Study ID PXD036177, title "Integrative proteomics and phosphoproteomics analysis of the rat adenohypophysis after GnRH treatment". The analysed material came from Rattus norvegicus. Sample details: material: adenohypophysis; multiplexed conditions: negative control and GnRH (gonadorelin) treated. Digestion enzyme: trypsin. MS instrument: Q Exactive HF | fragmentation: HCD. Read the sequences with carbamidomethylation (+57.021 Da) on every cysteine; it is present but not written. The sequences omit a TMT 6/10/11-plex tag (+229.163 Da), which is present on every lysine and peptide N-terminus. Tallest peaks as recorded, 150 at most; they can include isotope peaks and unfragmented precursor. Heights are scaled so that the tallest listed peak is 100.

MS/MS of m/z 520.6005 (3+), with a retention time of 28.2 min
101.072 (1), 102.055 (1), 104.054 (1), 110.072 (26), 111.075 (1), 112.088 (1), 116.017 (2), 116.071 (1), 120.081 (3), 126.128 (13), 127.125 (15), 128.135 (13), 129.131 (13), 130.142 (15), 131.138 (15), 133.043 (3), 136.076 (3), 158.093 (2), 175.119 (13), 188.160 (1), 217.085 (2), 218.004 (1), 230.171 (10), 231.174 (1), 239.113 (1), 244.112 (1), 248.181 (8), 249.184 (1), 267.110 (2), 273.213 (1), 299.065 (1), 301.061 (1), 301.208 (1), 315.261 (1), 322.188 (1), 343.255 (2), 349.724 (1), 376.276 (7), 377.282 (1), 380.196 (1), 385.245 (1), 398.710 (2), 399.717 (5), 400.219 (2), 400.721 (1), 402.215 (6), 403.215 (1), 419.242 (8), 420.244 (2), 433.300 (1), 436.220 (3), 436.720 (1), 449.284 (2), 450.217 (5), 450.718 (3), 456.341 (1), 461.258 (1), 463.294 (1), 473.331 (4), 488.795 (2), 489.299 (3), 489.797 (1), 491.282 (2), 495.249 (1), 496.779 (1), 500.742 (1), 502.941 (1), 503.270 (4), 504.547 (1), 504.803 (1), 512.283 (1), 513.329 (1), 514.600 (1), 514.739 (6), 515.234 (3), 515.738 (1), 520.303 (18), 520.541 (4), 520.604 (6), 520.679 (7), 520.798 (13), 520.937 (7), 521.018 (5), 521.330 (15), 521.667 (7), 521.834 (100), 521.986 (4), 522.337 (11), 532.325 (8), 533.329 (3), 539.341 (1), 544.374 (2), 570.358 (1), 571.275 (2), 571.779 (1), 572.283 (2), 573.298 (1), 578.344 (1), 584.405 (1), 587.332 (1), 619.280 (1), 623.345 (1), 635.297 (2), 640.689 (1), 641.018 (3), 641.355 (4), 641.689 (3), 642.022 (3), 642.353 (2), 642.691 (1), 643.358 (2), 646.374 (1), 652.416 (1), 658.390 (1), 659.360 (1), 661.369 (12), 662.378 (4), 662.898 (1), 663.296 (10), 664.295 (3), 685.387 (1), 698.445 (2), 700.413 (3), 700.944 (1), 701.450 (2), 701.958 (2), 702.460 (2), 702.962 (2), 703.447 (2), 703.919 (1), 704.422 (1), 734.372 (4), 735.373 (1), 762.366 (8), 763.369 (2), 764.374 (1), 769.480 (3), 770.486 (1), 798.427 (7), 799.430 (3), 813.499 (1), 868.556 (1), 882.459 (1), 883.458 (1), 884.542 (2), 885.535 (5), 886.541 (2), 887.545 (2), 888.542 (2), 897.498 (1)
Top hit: GDTCVHEIPFR, 0.99
Mods: only the fixed ones; Molecular formula: C65[13C]4H107N18[15N]O20S; Calculated monoisotopic mass: 1558.7765 Da; Protein match: SZT2 subunit of KICSTOR complex (Szt2, D3ZUQ8); Position in protein: 981-991; Protein's organism: Rattus norvegicus; Precursor neutral mass: 1558.780 Da; Order not fixed by the main ion series: G1-D2
What each peak is: immonium E 102.055 | immonium H 110.072 | immonium H iso1 111.075 | immonium R-NH3 112.088 | immonium F 120.081 | reporter 126.128 | reporter 127.125 | reporter 128.135 | reporter 129.131 | reporter 130.142 | reporter 131.138 | immonium C(cam) 133.043 | y1-NH3 158.093 | y1 175.119 | tag ion 230.171 | tag ion iso1 231.174 | int HE-CO 239.113 | int HE 267.110 | y2 322.188 | int HEI 380.196 | y6^2+ 399.717 | y6^2+ iso1 400.219 | y6^2+ iso2 400.721 | b2 402.215 | b2 iso1 403.215 | y3 419.242 | y3 iso1 420.244 | b6^2+ 450.217 | b6^2+ iso1 450.718 | b3 503.270 | precursor-H2O^3+ 514.600 | b7^2+ 514.739 | precursor^3+ 520.604 | precursor^3+ iso1 520.937 | y4 532.325 | y4 iso1 533.329 | b8^2+ 571.275 | b8^2+ iso1 571.779 | y5-H2O 643.358 | y5 661.369 | y5 iso1 662.378 | b4 663.296 | b4 iso1 664.295 | a5 734.372 | a5 iso1 735.373 | b5 762.366 | b5 iso1 763.369 | b5 iso2 764.374 | y6 798.427 | y6 iso1 799.430 | y7 897.498